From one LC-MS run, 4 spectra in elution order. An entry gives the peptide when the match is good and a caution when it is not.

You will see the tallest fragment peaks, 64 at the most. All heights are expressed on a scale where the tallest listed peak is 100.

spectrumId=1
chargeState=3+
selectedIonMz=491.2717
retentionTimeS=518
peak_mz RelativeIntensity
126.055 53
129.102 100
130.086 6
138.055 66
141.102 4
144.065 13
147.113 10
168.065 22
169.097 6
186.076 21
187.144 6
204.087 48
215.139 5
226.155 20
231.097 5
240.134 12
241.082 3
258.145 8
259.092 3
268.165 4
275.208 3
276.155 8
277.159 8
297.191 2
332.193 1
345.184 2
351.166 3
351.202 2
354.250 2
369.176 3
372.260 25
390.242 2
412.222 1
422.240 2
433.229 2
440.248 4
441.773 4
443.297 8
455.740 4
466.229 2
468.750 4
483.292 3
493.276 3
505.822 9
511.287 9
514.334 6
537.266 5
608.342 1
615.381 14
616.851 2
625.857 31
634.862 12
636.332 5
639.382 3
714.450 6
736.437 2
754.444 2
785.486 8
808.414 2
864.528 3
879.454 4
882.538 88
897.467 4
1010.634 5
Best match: EEKPAVT(+203.08)AAPKK [probable]
Molecular formula: C64H110N16O23 | Calculated monoisotopic mass: 1470.7930 Da | Taxon: Homo sapiens | Measured neutral mass: 1470.793 Da | Order not fixed by the main ion series: none
Fragment annotation: {"147.11": "y1", "275.21": "y2", "372.26": "y3", "443.30": "y4", "514.33": "y5", "615.38": "y6", "714.45": "y7", "785.49": "y8", "882.54": "y9", "441.77": "y9 2+", "1010.63": "y10", "505.82": "y10 2+", "259.09": "b2", "897.47": "b9", "129.10": "y1-H2O", "130.09": "y1-NH3", "354.25": "y3-H2O", "864.53": "y9-H2O", "241.08": "b2-H2O", "369.18": "b3-H2O", "466.23": "b4-H2O", "537.27": "b5-H2O", "636.33": "b6-H2O", "808.41": "b8-H2O", "879.45": "b9-H2O", "231.10": "a2", "138.06": "ox HexNAc fragment", "144.07": "ox HexNAc fragment", "168.07": "ox HexNAc-2H2O", "186.08": "ox HexNAc-H2O", "204.09": "ox HexNAc", "634.86": "Y0 2+", "141.10": "int. PA-CO", "169.10": "int. PA", "226.16": "int. KP", "240.13": "int. AAP", "258.15": "int. EK", "268.17": "int. PAV", "297.19": "int. KPA", "440.25": "int. PAVTA", "511.29": "int. PAVTAA"}

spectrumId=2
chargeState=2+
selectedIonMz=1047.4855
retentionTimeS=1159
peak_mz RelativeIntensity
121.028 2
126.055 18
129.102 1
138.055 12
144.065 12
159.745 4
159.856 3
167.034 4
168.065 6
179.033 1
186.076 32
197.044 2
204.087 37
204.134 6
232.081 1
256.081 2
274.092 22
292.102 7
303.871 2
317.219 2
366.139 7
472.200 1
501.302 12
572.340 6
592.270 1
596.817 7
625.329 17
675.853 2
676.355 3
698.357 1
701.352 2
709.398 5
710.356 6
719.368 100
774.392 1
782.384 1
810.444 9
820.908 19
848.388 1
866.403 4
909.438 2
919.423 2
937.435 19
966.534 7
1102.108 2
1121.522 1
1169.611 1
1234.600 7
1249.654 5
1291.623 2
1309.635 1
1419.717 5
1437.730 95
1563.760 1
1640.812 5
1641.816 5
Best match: STGPEGVTHAPSLGK and O-linked sugar of composition HexNAc1Hex1NeuAc1 (+656.228 Da), position not fixed by the fragments [probable]
Measured neutral mass: 2092.956 Da
Fragment annotation: {"204.13": "y2", "317.22": "y3", "501.30": "y5", "572.34": "y6", "709.40": "y7", "810.44": "y8", "966.53": "y10", "596.82": "y12 2+", "1249.65": "y13", "625.33": "y13 2+", "675.85": "y14 2+", "472.20": "b5", "866.40": "b9", "937.44": "b10", "1121.52": "b12", "1234.60": "b13", "1291.62": "b14", "129.10": "y1-H2O", "848.39": "b9-H2O", "919.42": "b10-H2O", "909.44": "a10", "138.06": "ox HexNAc fragment", "144.07": "ox HexNAc fragment", "168.07": "ox HexNAc-2H2O", "186.08": "ox HexNAc-H2O", "204.09": "ox HexNAc", "274.09": "ox NeuAc-H2O", "292.10": "ox NeuAc", "366.14": "ox HexHexNAc", "719.37": "Y0 2+", "820.91": "Y1 2+", "1437.73": "Y0", "1640.81": "Y1", "676.36": "y14 2+ isotope", "1641.82": "Y1 isotope"}

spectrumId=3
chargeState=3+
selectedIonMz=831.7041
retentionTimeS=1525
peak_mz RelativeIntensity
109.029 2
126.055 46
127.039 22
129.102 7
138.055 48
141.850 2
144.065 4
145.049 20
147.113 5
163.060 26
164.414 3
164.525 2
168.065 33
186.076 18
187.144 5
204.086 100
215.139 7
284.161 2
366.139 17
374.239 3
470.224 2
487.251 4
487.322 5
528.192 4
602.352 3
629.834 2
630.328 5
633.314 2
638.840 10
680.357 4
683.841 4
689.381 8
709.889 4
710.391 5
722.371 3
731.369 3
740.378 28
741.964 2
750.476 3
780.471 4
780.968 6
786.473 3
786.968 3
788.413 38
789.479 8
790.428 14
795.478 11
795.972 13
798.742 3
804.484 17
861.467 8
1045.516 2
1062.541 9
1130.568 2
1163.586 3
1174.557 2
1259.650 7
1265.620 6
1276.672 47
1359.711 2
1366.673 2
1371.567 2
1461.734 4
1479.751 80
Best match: ITSN(+1216.42)ATSDLNIK [probable]
Molecular formula: C99H169N17O56 | Calculated monoisotopic mass: 2492.0899 Da | Taxon: Homo sapiens | Measured neutral mass: 2492.090 Da | Order not fixed by the main ion series: S3-N4, N10-I11
Fragment annotation: {"147.11": "y1", "374.24": "y3", "487.32": "y4", "602.35": "y5", "689.38": "y6", "790.43": "y7", "861.47": "y8", "1062.54": "y10", "1163.59": "y11", "215.14": "b2", "487.25": "b5", "1130.57": "b11", "129.10": "y1-H2O", "1045.52": "y10-NH3", "284.16": "b3-H2O", "470.22": "b5-NH3", "187.14": "a2", "138.06": "ox HexNAc fragment", "144.07": "ox HexNAc fragment", "168.07": "ox HexNAc-2H2O", "186.08": "ox HexNAc-H2O", "204.09": "ox HexNAc", "366.14": "ox HexHexNAc", "528.19": "ox Hex2HexNAc", "638.84": "Y0 2+", "740.38": "Y1 2+", "1276.67": "Y0", "1479.75": "Y1"}

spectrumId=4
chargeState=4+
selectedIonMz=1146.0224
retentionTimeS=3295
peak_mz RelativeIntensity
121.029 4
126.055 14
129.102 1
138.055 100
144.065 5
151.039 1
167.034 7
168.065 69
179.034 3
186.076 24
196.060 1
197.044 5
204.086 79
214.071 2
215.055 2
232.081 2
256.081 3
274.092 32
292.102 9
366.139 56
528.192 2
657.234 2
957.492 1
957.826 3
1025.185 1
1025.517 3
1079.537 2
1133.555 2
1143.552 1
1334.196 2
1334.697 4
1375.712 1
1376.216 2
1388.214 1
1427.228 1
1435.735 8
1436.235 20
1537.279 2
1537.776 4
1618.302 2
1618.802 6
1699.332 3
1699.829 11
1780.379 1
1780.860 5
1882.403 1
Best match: no peptide assigned
Measured neutral mass: 4580.060 Da

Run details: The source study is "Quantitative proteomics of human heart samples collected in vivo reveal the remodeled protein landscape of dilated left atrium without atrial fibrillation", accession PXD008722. The biological source of the sample is Homo sapiens. Sample details: material: right atrium biopsy; clinical group: mitral valve regurgitation; fraction: 2. The sample was digested using trypsin. Spectra were acquired by HCD fragmentation; the instrument was Q Exactive.